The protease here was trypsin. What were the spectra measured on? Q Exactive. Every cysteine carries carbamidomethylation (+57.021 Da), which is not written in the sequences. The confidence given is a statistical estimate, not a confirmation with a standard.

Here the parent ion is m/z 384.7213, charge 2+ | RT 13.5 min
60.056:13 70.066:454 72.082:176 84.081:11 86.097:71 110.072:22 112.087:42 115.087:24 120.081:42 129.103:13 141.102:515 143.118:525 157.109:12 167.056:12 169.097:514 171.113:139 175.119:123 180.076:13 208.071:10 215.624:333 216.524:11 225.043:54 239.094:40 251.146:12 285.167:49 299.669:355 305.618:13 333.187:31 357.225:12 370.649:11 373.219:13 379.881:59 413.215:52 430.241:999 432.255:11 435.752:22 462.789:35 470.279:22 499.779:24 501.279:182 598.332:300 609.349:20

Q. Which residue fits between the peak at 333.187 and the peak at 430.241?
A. For a gap of 97.054, the match is proline (P), with residue mass 97.053.

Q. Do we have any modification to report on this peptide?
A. None.

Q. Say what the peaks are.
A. 70.066 imm. P; 72.082 imm. V; 112.087 imm. R-NH3; 141.102 int(PA-CO); 143.118 a(2)+; 157.109 y(1)-H2O+; 169.097 int(PA); 171.113 b(2)+; 175.119 y(1)+; 215.624 y(4)++; 251.146 y(5)++; 299.669 y(6)++; 333.187 y(3)+; 413.215 y(4)-NH3+; 430.241 y(4)+; 501.279 y(5)+; 598.332 y(6)+

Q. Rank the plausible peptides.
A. AVPAPSAR [almost certain, 99%]

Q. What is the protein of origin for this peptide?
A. Valine--tRNA ligase (valS, Q0RP11), residues 13 to 20.